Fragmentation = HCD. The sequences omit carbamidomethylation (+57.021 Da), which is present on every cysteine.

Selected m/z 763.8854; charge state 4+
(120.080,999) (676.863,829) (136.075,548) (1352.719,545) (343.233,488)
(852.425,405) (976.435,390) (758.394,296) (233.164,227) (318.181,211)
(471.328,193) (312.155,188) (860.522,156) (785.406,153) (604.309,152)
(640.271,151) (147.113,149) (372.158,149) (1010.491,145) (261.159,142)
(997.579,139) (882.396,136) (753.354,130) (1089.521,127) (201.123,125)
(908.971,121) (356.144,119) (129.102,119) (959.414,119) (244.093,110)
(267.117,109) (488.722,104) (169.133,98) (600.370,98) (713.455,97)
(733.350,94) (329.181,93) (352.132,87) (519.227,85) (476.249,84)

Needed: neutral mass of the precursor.
In daltons, 3051.512, from (m/z − 1.00728) × 4.

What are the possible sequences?
LSQFQENELFLGMYPEEHFIEKPVK
Certainty: 99%
Not ruled out: none in contention

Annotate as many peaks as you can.
m/z 147.113: y1 +K
m/z 343.233: y3 +PV
m/z 471.328: y4 +K
m/z 600.370: y5 +E
m/z 713.455: y6 +I
m/z 860.522: y7 +F
m/z 997.579: y8 +H
m/z 1352.719: y11 +PEE
m/z 676.863: y11++
m/z 758.394: y12++ +Y
m/z 852.425: y14++ +GM
m/z 908.971: y15++ +L
m/z 201.123: b2 +LS
m/z 329.181: b3 +Q
m/z 476.249: b4 +F
m/z 604.309: b5 +Q
m/z 733.350: b6 +E
m/z 976.435: b8 +NE
m/z 1089.521: b9 +L
m/z 129.102: y1-H2O
m/z 312.155: b3-NH3
m/z 959.414: b8-NH3
m/z 233.164: LF-CO internal
m/z 244.093: EN internal
m/z 261.159: LF internal
m/z 318.181: FLG internal
m/z 352.132: GMY internal
m/z 356.144: PEE internal
m/z 640.271: PEEHF internal
m/z 753.354: PEEHFI internal
m/z 120.080: imm. F
m/z 136.075: imm. Y

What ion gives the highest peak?
m/z 120.080 represents imm. F, namely the immonium ion of phenylalanine.